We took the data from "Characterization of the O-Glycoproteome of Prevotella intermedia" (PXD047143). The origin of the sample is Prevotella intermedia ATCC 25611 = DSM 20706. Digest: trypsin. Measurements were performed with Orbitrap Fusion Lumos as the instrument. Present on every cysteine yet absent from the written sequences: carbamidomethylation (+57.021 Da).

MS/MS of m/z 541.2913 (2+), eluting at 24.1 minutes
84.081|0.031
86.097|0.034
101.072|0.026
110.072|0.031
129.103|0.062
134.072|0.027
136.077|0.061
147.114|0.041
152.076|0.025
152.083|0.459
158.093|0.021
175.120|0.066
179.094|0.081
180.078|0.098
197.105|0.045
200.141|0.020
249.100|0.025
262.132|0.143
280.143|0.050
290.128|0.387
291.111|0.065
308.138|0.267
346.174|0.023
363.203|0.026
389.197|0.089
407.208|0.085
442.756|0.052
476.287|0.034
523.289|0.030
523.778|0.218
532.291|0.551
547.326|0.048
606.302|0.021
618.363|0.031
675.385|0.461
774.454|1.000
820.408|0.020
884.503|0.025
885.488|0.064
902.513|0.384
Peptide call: (ac)-HQVGAALSTR - 90%
Monoisotopic mass: 1080.5676 Da | Intensity explained: 84% | Bond coverage: 8 of 9 | Order not shown by the fragments: S8-T9
Peak identities: {"L/I immonium": 86.097, "Q immonium": 101.072, "H immonium": 110.072, "a1": 152.083, "y1-NH3": 158.093, "y1": 175.120, "b1": 180.078, "a2": 280.143, "b2-H2O": 290.128, "b2-NH3": 291.111, "b2": 308.138, "y3-NH3": 346.174, "y3": 363.203, "b3-H2O": 389.197, "b3": 407.208, "y9-H2O++": 442.756, "y4": 476.287, "precursor-H2O++": 532.291, "y5": 547.326, "b6": 606.302, "y6": 618.363, "y7": 675.385, "y8": 774.454, "y9-H2O": 884.503, "y9-NH3": 885.488, "y9": 902.513}